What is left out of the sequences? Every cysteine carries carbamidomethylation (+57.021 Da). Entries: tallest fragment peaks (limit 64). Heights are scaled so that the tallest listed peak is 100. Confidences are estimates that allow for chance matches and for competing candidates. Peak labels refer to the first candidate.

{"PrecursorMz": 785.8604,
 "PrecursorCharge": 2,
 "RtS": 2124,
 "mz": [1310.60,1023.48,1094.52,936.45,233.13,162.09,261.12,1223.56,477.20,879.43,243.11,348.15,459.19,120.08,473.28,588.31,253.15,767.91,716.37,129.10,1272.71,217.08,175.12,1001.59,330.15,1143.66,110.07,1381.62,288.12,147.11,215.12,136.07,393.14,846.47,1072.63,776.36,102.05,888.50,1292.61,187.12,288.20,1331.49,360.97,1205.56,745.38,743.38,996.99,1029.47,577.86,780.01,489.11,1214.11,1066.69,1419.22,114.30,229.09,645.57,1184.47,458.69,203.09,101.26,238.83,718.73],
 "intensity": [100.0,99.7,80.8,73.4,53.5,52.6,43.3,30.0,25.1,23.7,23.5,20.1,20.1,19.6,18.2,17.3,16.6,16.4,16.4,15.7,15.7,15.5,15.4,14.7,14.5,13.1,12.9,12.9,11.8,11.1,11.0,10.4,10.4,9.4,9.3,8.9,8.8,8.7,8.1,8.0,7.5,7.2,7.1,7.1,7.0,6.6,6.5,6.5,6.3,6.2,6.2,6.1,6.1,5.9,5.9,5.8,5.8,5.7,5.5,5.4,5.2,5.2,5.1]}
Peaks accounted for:
175.12	y1
473.28	y4
588.31	y5
716.37	y6
879.43	y7
936.45	y8
1023.48	y9
1094.52	y10
1223.56	y11
1310.60	y12
1381.62	y13
261.12	b2
348.15	b3
477.20	b4
1205.56	y11-18
243.11	b2-18
330.15	b3-18
459.19	b4-18
162.09	a1
233.13	a2
217.08	internal SE
288.12	internal ASE
102.05	Imm-E
120.08	Imm-F
136.07	Imm-Y
Top candidate: [+42.0106]-FASEASGYQDNIAR, probability 99%
Chemical formula: C67H99N19O25
Calculated monoisotopic mass: 1569.7060 Da
Error: +0.2 ppm
Intensity explained: 71%
Organism: Homo sapiens
Measured neutral mass: 1569.706 Da
Residues the ladder does not order: N11-A13

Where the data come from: The analysed material came from Homo sapiens. Enzymatic digestion was performed using trypsin. MS/MS fragmentation: HCD.